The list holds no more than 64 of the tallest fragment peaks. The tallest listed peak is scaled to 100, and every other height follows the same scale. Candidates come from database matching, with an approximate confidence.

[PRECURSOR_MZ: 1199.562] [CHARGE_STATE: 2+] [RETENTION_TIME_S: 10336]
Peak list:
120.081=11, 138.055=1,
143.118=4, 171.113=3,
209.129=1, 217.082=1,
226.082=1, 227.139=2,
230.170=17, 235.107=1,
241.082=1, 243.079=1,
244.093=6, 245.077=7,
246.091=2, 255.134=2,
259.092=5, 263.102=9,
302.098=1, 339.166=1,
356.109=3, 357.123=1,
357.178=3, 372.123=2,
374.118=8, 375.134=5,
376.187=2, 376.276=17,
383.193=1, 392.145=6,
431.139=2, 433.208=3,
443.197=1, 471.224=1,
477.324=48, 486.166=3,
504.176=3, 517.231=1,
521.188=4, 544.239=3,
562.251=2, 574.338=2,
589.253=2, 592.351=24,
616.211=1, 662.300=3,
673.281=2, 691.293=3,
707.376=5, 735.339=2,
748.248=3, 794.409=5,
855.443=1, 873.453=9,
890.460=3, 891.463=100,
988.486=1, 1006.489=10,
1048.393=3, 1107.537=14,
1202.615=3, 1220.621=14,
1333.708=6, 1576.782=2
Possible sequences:
  GLFDEEMNEILTDPSDDTK(tmt) (high)
Explained intensity: 91%
Backbone bonds with an ion: 15 of 18
Protein: Plectin (PLEC, Q15149)
Protein positions: 4207-4225
Organism: Homo sapiens
Observed mass: 2397.109 Da
Residues the ladder does not order: G1-L2, F3-D4, N8-E9
Annotated peaks: 376.276 y1, 477.324 y2, 592.351 y3, 707.376 y4, 794.409 y5, 891.463 y6, 1006.489 y7, 1107.537 y8, 1220.621 y9, 1333.708 y10, 1576.782 y12, 171.113 b2, 433.208 b4, 562.251 b5, 691.293 b6, 574.338 y3-H2O, 873.453 y6-H2O, 988.486 y7-H2O, 1202.615 y9-H2O, 544.239 b5-H2O, 673.281 b6-H2O, 1048.393 b9-NH3, 143.118 a2, 217.082 internal-TD, 226.082 internal-NE-H2O, 235.107 internal-FD-CO, 241.082 internal-EE-H2O, 244.093 internal-NE, 245.077 internal-DE, 246.091 internal-MN, 259.092 internal-EE, 263.102 internal-FD, 339.166 internal-NEI-H2O, 356.109 internal-DEE-H2O, 357.123 internal-EMN-H2O, 357.178 internal-NEI, 374.118 internal-DEE, 375.134 internal-EMN, 376.187 internal-LFD, 392.145 internal-FDE, 504.176 internal-EEMN, 521.188 internal-FDEE, 120.081 immonium F, 230.170 whole tag

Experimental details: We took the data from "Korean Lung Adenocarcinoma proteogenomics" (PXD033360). Species: Homo sapiens. Experimental condition: material: lung tissue; clinical group: never-smoker lung adenocarcinoma without EGFR or ALK alteration; extract: tryptic peptides, high-pH reversed-phase fraction, global proteome; fraction: 2. Proteolytic enzyme: trypsin. Run on Q Exactive, fragmented with HCD.